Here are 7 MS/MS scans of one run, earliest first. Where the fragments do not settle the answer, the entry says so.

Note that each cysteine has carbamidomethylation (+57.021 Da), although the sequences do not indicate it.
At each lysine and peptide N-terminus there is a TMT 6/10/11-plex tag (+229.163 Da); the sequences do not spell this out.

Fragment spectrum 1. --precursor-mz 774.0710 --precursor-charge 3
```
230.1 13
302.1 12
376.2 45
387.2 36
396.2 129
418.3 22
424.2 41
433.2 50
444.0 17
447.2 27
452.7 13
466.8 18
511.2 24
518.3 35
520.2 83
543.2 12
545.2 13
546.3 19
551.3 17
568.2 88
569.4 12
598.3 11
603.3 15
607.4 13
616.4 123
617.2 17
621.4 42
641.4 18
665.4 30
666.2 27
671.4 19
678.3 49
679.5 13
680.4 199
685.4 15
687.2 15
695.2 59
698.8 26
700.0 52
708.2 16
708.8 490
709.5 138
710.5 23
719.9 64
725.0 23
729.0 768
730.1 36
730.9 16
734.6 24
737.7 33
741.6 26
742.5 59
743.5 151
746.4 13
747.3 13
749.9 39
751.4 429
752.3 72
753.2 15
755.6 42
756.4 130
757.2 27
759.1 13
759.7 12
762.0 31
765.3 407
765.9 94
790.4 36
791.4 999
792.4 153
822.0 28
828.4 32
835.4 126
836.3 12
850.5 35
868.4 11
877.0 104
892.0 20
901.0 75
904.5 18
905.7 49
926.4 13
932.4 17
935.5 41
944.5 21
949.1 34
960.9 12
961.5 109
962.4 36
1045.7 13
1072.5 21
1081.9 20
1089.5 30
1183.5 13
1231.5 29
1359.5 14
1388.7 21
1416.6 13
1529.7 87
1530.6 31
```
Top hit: GHSGPP(+15.99)GPP(+15.99)GEQGLP(+15.99)GTSGK - leaning, 70%; alternatively another sequence or form - doubtful, 30%
Fragment annotation: 791.4 -> y6, 708.8 -> b13²⁺, 765.3 -> b14²⁺, 680.4 -> b12²⁺, 792.4 -> y6 M+1, 743.5 -> y13²⁺, 756.4 -> b14-H2O²⁺, 396.2 -> a2 or y6²⁺, 835.4 -> b7, 616.4 -> b11²⁺, 961.5 -> y8, 877.0 -> y16²⁺, 568.2 -> b4, 1529.7 -> b14, 520.2 -> y3, 901.0 -> b17²⁺, 433.2 -> y2, 678.3 -> y5, 905.7 -> y17²⁺, 376.2 -> y1, 621.4 -> y4, 935.5 -> b18-H2O²⁺, 424.2 -> b2, 962.4 -> y8 M+1, 850.5 -> b16²⁺, 949.1 -> y18²⁺, 828.4 -> y15²⁺, 1530.6 -> b14 M+1, 1089.5 -> y9, 665.4 -> b5, 1231.5 -> b11, 822.0 -> b15²⁺, 511.2 -> b3, 418.3 -> b7²⁺, 1388.7 -> y12, 1072.5 -> y9-NH3, 836.3 -> b7 M+1, 569.4 -> b4 M+1

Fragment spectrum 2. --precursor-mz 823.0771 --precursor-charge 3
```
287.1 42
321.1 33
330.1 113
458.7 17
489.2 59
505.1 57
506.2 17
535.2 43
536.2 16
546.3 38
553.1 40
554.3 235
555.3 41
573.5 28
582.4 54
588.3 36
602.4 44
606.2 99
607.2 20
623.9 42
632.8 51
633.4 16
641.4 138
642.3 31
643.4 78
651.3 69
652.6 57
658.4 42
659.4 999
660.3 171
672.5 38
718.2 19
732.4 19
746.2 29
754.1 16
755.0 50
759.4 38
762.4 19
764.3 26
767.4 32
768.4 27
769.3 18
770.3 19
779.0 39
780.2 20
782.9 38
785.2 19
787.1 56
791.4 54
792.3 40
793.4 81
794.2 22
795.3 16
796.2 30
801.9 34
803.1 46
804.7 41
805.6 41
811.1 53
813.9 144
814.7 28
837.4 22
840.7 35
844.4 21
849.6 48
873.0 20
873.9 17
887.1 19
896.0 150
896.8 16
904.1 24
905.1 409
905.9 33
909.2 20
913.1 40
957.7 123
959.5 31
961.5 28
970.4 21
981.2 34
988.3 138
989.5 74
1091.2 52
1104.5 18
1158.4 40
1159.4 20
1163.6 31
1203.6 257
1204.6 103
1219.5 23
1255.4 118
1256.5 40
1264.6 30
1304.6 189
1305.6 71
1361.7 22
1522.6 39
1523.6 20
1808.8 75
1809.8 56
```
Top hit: GPP(+15.99)GPP(+15.99)GP(+15.99)P(+15.99)GVTGM(+15.99)DGQP(+15.99)GP(+15.99)K - tentative, 60%; alternatively GPP(+15.99)GP(+15.99)P(+15.99)GPP(+15.99)GVTGM(+15.99)DGQP(+15.99)GP(+15.99)K - doubtful, 10%; alternatively another sequence or form - doubtful, 30%
Fragment annotation for the leading candidate: 659.4 -> y4, 905.1 -> b17²⁺, 1203.6 -> b11, 554.3 -> b4, 1304.6 -> b12, 660.3 -> y4 M+1, 896.0 -> b17-H2O²⁺, 641.4 -> y4-H2O, 957.7 -> y17²⁺, 330.1 -> y4²⁺, 1204.6 -> b11 M+1, 793.4 -> a7, 1808.8 -> b17, 1305.6 -> b12 M+1, 651.3 -> b5, 489.2 -> y2, 1809.8 -> b17 M+1, 582.4 -> y9²⁺, 1091.2 -> y20²⁺, 632.8 -> y10²⁺, 755.0 -> b14²⁺, 602.4 -> b11²⁺, 287.1 -> b1, 555.3 -> b4 M+1, 546.3 -> y3, 767.4 -> y13²⁺, 1163.6 -> y9, 959.5 -> y7, 1264.6 -> y10, 961.5 -> b18²⁺, 764.3 -> b6, 1361.7 -> b13, 844.4 -> y6, 1104.5 -> b10

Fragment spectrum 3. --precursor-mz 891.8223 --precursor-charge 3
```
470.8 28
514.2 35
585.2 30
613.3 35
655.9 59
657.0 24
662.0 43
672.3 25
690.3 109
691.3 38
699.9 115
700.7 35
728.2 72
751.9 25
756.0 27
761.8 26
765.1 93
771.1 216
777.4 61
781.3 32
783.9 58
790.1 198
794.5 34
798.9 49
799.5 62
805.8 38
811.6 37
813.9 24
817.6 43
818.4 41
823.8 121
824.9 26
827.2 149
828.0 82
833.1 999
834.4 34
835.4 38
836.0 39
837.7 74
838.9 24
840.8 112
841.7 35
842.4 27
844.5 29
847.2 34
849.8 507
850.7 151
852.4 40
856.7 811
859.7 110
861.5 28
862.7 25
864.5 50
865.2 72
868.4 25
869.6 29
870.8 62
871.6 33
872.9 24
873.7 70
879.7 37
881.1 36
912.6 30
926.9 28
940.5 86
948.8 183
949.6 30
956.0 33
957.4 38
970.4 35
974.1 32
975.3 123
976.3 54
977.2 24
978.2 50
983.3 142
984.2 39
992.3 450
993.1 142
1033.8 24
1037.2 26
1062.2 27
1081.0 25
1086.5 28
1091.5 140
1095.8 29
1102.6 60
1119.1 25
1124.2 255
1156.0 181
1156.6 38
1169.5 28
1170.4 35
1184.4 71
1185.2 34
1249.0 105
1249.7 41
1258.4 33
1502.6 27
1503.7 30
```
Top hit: ITRKPASVSPTTPTSPTEGEAS as its M+1 isotope - confident, 99%
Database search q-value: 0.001; Source protein: Cytoplasmic dynein 1 light intermediate chain 1 (Dync1li1, Q8R1Q8)
Fragment annotation: 833.1 -> b20³⁺, 856.7 -> b21³⁺, 849.8 -> b12²⁺, 992.3 -> b15²⁺, 771.1 -> b18³⁺, 790.1 -> b11-H2O²⁺ or b19³⁺, 948.8 -> b14²⁺, 1156.0 -> b18²⁺, 983.3 -> b15-H2O²⁺, 1091.5 -> b17²⁺, 975.3 -> y10, 699.9 -> b9²⁺, 840.8 -> b12-H2O²⁺, 690.3 -> y7, 1249.0 -> b20²⁺, 940.5 -> b4-NH3 or b14-NH3²⁺, 777.4 -> y8, 976.3 -> y10 M+1, 691.3 -> y7 M+1

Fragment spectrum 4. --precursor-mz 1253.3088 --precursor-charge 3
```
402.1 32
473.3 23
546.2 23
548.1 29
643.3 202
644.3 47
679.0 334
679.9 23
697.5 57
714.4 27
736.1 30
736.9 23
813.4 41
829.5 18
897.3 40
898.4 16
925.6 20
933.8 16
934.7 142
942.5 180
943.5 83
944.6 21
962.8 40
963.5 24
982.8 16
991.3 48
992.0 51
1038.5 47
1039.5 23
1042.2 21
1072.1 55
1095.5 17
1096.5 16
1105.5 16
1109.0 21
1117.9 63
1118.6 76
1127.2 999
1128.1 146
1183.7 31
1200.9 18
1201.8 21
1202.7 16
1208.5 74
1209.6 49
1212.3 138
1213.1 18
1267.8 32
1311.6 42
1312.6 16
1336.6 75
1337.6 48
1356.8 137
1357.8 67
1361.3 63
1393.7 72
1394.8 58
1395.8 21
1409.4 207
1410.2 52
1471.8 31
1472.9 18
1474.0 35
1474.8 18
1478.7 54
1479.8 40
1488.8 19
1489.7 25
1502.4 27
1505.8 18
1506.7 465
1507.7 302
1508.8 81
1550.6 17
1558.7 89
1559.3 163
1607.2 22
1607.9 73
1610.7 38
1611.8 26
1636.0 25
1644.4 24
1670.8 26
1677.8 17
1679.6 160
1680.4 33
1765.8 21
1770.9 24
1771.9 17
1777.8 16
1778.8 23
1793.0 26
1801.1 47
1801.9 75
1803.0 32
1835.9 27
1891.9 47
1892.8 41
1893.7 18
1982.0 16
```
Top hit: GDSGPP(+15.99)GPQGLQGIP(+15.99)GTGGPP(+15.99)GENGKP(+15.99)GEP(+15.99)GPK - tentative, 60%; alternatively GDSGP(+15.99)PGPQGLQGIP(+15.99)GTGGPP(+15.99)GENGKP(+15.99)GEP(+15.99)GPK - doubtful, 5%; alternatively another sequence or form - doubtful, 35%
Fragment annotation for the leading candidate: 1506.7 -> b14, 679.0 -> y9²⁺, 1507.7 -> b14 M+1, 643.3 -> y4 or b5, 942.5 -> y7, 1356.8 -> y9, 1558.7 -> y28²⁺ or b29²⁺, 943.5 -> y7 M+1, 1336.6 -> b12, 1208.5 -> b11, 1393.7 -> b13, 1357.8 -> y9 M+1, 1394.8 -> b13 M+1, 1478.7 -> a14, 1209.6 -> b11 M+1, 1337.6 -> b12 M+1, 1891.9 -> b19, 1038.5 -> b9, 813.4 -> b7, 1892.8 -> b19 M+1, 402.1 -> b2, 1489.7 -> b14-NH3, 473.3 -> y2, 1039.5 -> b9 M+1, 546.2 -> b4, 1095.5 -> b10, 1777.8 -> b17

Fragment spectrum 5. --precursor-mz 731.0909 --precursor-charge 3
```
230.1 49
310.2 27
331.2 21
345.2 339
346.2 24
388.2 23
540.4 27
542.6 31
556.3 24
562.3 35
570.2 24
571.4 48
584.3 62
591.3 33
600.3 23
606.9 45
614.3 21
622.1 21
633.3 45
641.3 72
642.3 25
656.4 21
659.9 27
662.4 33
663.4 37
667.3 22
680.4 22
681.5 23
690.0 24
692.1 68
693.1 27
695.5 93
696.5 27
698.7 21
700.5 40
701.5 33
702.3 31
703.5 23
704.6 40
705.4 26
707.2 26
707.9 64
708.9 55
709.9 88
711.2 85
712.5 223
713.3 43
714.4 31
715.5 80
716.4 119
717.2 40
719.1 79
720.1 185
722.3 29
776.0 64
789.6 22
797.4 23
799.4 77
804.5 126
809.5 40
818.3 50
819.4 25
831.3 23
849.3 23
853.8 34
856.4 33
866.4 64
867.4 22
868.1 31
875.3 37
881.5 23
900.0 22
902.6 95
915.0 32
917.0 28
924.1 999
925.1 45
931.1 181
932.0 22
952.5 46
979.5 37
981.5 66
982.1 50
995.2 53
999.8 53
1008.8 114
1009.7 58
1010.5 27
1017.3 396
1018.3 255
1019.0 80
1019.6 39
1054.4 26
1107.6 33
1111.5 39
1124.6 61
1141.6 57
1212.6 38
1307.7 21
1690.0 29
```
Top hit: TGPVGPAGLAGKP(+15.99)GPDGLR - leaning, 70%; alternatively another sequence or form - doubtful, 30%
Fragment annotation: 924.1 -> b16²⁺, 345.2 -> y3, 931.1 -> y18²⁺, 804.5 -> y15²⁺, 1008.8 -> b18²⁺, 902.6 -> y17²⁺, 641.3 -> b5, 692.1 -> y12²⁺, 776.0 -> y14²⁺, 584.3 -> b4, 1141.6 -> y9, 571.4 -> y9²⁺, 952.5 -> b17²⁺, 606.9 -> y10²⁺, 809.5 -> b7, 1212.6 -> y10, 663.4 -> y11²⁺, 979.5 -> b9, 1107.6 -> b11, 642.3 -> b5 M+1, 388.2 -> b2, 789.6 -> b13²⁺, 331.2 -> b1, 614.3 -> y6

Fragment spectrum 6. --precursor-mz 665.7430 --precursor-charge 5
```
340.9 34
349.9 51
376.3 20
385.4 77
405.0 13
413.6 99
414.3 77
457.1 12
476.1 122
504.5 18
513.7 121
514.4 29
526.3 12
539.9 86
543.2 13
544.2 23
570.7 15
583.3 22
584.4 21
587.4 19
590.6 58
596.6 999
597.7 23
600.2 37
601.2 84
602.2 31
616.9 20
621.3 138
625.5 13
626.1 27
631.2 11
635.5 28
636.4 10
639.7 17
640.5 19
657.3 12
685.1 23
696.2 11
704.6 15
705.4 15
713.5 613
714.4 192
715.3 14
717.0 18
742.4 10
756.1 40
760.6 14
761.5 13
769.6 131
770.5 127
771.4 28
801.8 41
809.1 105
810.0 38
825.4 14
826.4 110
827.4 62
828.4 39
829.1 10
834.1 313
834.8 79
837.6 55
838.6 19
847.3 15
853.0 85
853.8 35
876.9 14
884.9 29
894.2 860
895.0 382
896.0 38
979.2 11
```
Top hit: GEQGPAGPP(+15.99)GFQGLP(+15.99)GPSGTTGEVGKP(+15.99)GER - doubtful, 35%; alternatively another sequence or form - leaning, 65%
Fragment annotation: 596.6 -> y16³⁺, 894.2 -> y16²⁺, 713.5 -> b13²⁺, 834.1 -> y23³⁺, 769.6 -> b6, 826.4 -> b7 or b15²⁺, 809.1 -> y14²⁺, 853.0 -> y24³⁺, 601.2 -> b4, 837.6 -> y15²⁺, 602.2 -> b4 M+1, 544.2 -> b3, 583.3 -> b4-H2O

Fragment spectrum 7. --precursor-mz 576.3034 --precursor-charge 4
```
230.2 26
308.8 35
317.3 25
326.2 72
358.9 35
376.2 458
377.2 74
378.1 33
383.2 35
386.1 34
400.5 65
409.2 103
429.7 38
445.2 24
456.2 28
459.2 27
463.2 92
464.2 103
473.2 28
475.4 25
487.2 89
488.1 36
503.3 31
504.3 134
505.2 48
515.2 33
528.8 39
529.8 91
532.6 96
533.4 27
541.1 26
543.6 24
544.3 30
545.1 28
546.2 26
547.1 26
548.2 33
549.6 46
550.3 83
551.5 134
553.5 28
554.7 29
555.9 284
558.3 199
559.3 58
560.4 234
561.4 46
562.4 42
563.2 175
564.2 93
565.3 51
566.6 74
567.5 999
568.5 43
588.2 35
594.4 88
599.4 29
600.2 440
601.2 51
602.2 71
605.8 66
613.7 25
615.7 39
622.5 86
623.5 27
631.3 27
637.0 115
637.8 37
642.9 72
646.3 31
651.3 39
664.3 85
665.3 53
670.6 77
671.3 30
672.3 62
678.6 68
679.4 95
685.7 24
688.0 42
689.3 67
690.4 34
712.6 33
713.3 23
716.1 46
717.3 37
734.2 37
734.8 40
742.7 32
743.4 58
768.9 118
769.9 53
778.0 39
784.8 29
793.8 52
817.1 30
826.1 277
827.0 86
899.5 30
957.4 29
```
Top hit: DDQQTQLIHDLNM(+15.99)QK as its M+1 isotope - confident, 99%
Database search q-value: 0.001; Source protein: Myosin, heavy polypeptide 13, skeletal muscle (Myh13, B1AR69)
Fragment annotation: 376.2 -> y1, 826.1 -> b12²⁺, 560.4 -> a3, 504.3 -> y2, 768.9 -> b11²⁺, 679.4 -> y9²⁺, 529.8 -> b7²⁺, 622.5 -> y8²⁺, 377.2 -> y1 M+1, 505.2 -> y2 M+1, 651.3 -> y3, 588.2 -> b3

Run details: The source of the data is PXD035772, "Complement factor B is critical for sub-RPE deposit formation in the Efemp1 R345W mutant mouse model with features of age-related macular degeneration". Derived from Mus musculus. Proteolytic enzyme: trypsin. How were the spectra acquired? On Orbitrap Fusion Lumos, using CID. Fragment masses are of low resolution, good to about 0.5 m/z.